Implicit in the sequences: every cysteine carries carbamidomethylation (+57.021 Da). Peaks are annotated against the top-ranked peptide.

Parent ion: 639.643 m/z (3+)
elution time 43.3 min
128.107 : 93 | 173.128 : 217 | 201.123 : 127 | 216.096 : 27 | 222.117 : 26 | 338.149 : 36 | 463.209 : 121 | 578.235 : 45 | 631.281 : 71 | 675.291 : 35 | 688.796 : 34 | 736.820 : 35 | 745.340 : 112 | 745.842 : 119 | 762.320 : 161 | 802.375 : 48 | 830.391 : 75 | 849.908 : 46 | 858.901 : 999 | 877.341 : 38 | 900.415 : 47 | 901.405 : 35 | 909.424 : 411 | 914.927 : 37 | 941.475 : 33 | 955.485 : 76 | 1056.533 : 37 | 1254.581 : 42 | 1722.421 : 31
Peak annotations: 463.209 -> y3 +QCR, 578.235 -> y4 +D, 675.291 -> y5 +P, 338.149 -> y5^2+, 762.320 -> y6 +S, 877.341 -> y7 +D, 631.281 -> y10^2+ +RLD, 688.796 -> y11^2+ +D, 745.340 -> y12^2+ +L, 830.391 -> y14^2+ +GL, 858.901 -> y15^2+ +G, 909.424 -> y16^2+ +T, 201.123 -> b2 +VT, 736.820 -> y12-17^2+, 900.415 -> y16-18^2+, 173.128 -> a2, 216.096 -> int(TGG), 745.842 -> y12^2+ 13C
Best match: VTGGLLDRLDDSPDQCR (very strong, 99%)
Mods: only the fixed ones; Calculated mass: 1915.9058 Da; Cleavages seen: 11 of 16; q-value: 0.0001; Species: Homo sapiens; Neutral mass: 1915.907 Da; Residues the ladder does not order: G4-L5, R8-D10, Q15-R17

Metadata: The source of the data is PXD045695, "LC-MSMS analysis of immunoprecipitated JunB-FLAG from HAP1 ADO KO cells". Species sampled: Homo sapiens. The protein sample was treated with trypsin for digestion. The fragmentation method was HCD, and the measurements were made on Orbitrap Eclipse.